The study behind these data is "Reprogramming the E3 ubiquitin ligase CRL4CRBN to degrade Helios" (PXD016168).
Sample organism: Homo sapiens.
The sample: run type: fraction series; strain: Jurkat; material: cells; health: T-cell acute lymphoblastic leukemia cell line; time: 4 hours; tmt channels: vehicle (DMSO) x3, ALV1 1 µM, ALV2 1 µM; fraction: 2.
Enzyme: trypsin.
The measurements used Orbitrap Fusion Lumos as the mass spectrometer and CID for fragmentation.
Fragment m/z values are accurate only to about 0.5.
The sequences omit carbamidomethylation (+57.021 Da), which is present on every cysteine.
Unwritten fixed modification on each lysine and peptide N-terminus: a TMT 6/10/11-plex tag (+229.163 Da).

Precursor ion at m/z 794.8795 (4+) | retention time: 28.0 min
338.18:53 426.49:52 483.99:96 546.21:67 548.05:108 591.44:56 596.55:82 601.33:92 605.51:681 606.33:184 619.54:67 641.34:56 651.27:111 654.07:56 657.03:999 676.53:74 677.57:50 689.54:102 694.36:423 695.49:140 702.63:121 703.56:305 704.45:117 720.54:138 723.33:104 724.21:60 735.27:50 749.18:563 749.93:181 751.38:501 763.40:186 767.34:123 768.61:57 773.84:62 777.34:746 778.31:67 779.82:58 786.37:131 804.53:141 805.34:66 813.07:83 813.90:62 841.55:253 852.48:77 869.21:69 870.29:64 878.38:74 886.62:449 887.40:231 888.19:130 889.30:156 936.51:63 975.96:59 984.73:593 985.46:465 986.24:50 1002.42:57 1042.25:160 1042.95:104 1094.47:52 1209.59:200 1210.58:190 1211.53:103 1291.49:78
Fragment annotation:
y9++	619.54
y11++ +SD	720.54
y12++ +G	749.18
y13++ +Q	813.07
y14++ +F	886.62
y14+++	591.44
y16++ +PV	984.73
y16+++	657.03
y17++ +D	1042.25
b4	723.33
b5++ +Q	426.49
b6++ +D	483.99
b7 +Q	1094.47
b7++	548.05
b8 +D	1209.59
b8++	605.51
b9++ +P	654.07
b10++ +V	703.56
b11++ +F	777.34
b4 isotope	724.21
b8 isotope	1210.58
Suggested sequence: HQEVQDQDPVFQGSDSSGYQSDHK - almost certain
Modifications: only the fixed ones
Formula: C129[13C]8H204N36[15N]2O49
Calculated monoisotopic mass: 3175.4848 Da
Mass error: +1.3 ppm
Matched intensity: 52%
Bond coverage: 11 of 23
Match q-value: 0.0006
Protein match: DNA-directed RNA polymerase I subunit RPA43 (POLR1F, Q3B726)
Position in protein: 284-307
Residues whose order the peaks leave open: H1-V4, S14-D15, S16-K24